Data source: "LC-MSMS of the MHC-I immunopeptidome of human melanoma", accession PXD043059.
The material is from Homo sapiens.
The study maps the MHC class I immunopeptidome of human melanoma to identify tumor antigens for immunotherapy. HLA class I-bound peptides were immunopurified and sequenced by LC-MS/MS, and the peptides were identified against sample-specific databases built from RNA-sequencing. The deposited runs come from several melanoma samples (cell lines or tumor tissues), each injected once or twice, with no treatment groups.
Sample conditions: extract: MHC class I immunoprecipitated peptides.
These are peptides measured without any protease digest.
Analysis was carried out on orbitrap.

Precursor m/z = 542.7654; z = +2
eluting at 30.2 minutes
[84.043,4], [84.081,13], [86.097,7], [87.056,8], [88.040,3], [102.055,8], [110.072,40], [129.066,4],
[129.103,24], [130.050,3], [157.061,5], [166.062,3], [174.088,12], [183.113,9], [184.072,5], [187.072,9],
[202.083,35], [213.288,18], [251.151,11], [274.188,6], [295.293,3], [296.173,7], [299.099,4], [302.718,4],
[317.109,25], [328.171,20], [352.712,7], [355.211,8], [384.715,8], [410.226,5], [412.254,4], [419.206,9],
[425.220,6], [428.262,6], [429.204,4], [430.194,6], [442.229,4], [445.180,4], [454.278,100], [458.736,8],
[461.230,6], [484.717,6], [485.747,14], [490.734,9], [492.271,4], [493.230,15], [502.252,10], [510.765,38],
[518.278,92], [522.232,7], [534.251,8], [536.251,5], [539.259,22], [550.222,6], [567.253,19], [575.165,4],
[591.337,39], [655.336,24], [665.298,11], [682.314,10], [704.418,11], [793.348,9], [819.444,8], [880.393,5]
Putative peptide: NSDLHPM[Oxidation]RV (near certain)
Elemental formula: C44H73N15O15S; Mass error: +2.9 ppm; Bonds covered: 6 of 8; Protein's organism: Homo sapiens; Neutral mass: 1083.516 Da
Explained peaks:
m/z 86.097: immonium L/I
m/z 87.056: a1
m/z 88.040: immonium D
m/z 110.072: immonium H
m/z 174.088: a2
m/z 184.072: b2-18
m/z 202.083: b2
m/z 251.151: int. LH
m/z 274.188: y2
m/z 296.173: y5-64^2
m/z 299.099: b3-18
m/z 317.109: b3
m/z 328.171: y5^2
m/z 352.712: y6-64^2
m/z 384.715: y6^2
m/z 410.226: y7-64^2
m/z 430.194: b4
m/z 442.229: y7^2
m/z 454.278: y4-64
m/z 485.747: y8^2
m/z 510.765: precursor-64^2
m/z 518.278: y4
m/z 534.251: precursor-17^2
m/z 539.259: a5
m/z 550.222: b5-17
m/z 567.253: b5
m/z 591.337: y5-64
m/z 655.336: y5
m/z 704.418: y6-64
m/z 819.444: y7-64